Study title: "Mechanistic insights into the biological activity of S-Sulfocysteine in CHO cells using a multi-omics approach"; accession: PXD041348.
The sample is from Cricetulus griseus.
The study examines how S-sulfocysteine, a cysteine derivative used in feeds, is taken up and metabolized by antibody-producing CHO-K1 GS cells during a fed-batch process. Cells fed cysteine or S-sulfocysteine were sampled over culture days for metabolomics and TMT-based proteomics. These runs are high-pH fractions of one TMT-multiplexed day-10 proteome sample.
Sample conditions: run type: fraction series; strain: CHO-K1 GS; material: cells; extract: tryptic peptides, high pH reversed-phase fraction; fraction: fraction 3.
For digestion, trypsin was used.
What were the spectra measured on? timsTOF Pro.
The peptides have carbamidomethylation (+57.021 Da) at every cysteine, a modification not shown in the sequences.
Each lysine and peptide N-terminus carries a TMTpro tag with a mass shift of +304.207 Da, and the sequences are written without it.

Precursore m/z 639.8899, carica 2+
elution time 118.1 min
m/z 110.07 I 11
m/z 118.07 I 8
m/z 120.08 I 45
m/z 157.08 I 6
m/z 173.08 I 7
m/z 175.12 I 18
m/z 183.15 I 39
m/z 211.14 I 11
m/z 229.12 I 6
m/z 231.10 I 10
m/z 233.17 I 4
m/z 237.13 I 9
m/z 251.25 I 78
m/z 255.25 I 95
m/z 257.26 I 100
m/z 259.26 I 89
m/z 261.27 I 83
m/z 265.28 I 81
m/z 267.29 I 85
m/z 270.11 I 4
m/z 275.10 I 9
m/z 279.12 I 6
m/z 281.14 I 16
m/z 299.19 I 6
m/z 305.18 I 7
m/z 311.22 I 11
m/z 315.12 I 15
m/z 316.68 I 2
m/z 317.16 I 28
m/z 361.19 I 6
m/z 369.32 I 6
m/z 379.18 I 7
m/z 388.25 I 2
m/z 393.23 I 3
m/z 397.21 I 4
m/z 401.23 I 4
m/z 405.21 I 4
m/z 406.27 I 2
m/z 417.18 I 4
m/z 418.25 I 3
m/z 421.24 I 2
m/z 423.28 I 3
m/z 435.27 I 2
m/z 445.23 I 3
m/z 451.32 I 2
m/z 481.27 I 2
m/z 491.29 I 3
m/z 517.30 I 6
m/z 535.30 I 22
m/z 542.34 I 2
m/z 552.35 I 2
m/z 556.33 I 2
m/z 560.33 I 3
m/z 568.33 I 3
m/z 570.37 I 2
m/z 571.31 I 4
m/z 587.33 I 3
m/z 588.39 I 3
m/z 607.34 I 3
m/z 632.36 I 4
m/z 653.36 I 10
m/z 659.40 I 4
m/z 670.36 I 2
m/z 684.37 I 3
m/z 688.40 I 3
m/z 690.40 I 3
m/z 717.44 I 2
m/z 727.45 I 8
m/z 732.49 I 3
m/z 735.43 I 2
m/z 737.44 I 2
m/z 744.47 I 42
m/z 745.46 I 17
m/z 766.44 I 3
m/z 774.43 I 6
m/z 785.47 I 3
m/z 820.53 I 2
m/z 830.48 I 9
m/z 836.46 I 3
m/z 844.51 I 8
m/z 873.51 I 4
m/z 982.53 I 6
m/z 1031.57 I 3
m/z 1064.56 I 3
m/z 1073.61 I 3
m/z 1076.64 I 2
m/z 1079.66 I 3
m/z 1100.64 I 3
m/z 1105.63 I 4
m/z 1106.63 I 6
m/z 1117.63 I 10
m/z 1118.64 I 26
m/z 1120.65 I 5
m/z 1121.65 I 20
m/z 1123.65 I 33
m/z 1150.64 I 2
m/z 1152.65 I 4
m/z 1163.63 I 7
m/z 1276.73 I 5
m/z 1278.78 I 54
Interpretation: TEPLVLFR [highly likely, 90%]
Chemical formula: C54[13C]7H100N12[15N]2O15
Precursor error: -1.2 ppm
Cleavages seen: 6 of 7
Source protein: Nucleolar protein 11 isoform X5 (Nol11, A0A9J7GB79)
Taxon: Cricetulus griseus
Neutral mass: 1277.765 Da
Fragment ions: 120.08 imm. F; 175.12 y(1); 406.27 b(1); 418.25 y(3)-NH3; 435.27 y(3); 517.30 b(2)-H2O; 535.30 b(2); 632.36 b(3); 717.44 a(4); 727.45 y(6)-NH3; 744.47 y(6); 745.46 b(4); 844.51 b(5); 873.51 y(7); 1278.78 precursor